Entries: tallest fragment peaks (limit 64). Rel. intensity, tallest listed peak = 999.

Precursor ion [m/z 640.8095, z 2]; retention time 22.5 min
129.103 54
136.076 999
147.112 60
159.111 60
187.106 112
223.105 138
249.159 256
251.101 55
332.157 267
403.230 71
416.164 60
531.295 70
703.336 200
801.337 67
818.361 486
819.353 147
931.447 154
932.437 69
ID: VSYIDGDQAGQK, probability 0.99
Calculated monoisotopic mass: 1279.6044 Da; Precursor mass error: +0.0 ppm; Intensity explained: 80%; Protein match: Pneumococcal histidine triad protein D (phtD, A0A0H2ZP82)
Peak identities:
* 129.103 = y1-18
* 136.076 = imm(Y)
* 147.112 = y1
* 159.111 = a2
* 187.106 = b2
* 251.101 = int. SY
* 332.157 = b3-18
* 403.230 = y4
* 531.295 = y5
* 703.336 = y7
* 801.337 = y8-17
* 818.361 = y8
* 931.447 = y9

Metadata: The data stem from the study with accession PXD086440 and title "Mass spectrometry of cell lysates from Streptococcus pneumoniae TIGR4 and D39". Species in the dataset: Streptococcus pneumoniae TIGR4 and Streptococcus pneumoniae D39. Recorded for this sample: strain: D39; genotype: wild type; material: cell lysate; extract: size-exclusion fractions 4-5, >10 kDa, SDS-PAGE band. Proteins were proteolysed with trypsin. The data come from Q Exactive HF.